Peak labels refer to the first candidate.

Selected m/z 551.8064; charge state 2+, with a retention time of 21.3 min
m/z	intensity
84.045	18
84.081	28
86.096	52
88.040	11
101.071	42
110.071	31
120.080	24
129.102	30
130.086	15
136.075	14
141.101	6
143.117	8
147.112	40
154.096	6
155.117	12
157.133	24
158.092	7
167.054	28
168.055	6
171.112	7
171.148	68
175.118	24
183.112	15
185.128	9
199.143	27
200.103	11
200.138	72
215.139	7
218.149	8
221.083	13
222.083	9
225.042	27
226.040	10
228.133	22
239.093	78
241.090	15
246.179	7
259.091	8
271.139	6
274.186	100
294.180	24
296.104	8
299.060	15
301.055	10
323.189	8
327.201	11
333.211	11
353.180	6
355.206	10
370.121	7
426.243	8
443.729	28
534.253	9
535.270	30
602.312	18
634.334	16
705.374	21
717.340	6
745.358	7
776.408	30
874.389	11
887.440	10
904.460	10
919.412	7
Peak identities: 84.045 = imm(Q-NH3), 84.081 = imm(K-NH3), 88.040 = imm(D), 101.071 = imm(Q), 129.102 = y1-H2O, 130.086 = y1-NH3, 147.112 = y1, 171.148 = a2, 199.143 = b2, 246.179 = y2, 271.139 = internal QAA, 327.201 = b3, 333.211 = y3, 443.729 = y9-H2O++, 535.270 = y5, 634.334 = y6, 705.374 = y7, 776.408 = y8, 887.440 = y9-NH3, 904.460 = y9
Interpretation: VVQAAVSDSVK (0.99)
Formula: C47H83N13O17
Monoisotopic mass: 1101.6030 Da
Precursor error: -4.3 ppm
Matched intensity: 36%
Bonds covered: 8 of 10
Taxon: Nitrospira moscoviensis
Neutral mass: 1101.598 Da
Residues the ladder does not order: S7-D8

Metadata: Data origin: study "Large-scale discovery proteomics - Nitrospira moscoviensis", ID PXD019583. Sample: Nitrospira moscoviensis. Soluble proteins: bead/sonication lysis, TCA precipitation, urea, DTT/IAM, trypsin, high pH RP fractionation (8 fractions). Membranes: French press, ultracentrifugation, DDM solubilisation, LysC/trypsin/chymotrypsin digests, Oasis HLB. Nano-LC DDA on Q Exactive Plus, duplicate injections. Sample conditions: run type: fraction series; strain: M-1; genome: NZ_CP011801.1; material: cells; medium: NOB mineral salts medium with nitrite; setting: membrane bioreactor, steady state; extract: soluble protein fraction, high pH reversed-phase fractionated; fraction: high pH fraction 2. Digested with trypsin.